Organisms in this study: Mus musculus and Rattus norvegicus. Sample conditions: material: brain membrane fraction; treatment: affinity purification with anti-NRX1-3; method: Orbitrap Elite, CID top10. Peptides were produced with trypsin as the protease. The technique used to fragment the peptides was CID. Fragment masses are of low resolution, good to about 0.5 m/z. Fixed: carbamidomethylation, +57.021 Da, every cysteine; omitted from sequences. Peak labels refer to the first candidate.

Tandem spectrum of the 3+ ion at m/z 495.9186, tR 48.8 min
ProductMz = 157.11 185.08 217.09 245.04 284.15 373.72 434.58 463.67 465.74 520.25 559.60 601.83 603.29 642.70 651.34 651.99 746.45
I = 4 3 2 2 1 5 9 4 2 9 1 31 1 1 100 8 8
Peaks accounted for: y6^2+ = 463.67; y7^2+ +L = 520.25; y8^2+ +Y = 601.83; y9^2+ +V = 651.34; y9^3+ = 434.58; b2 +AI = 185.08; b3 +V = 284.15
Candidate peptides:
  AIVYLQCCFRR 90%
Chemical formula: C65H104N20O16S2
Calculated monoisotopic mass: 1484.7381 Da
Intensity explained: 82%
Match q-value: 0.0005
Neutral mass: 1484.734 Da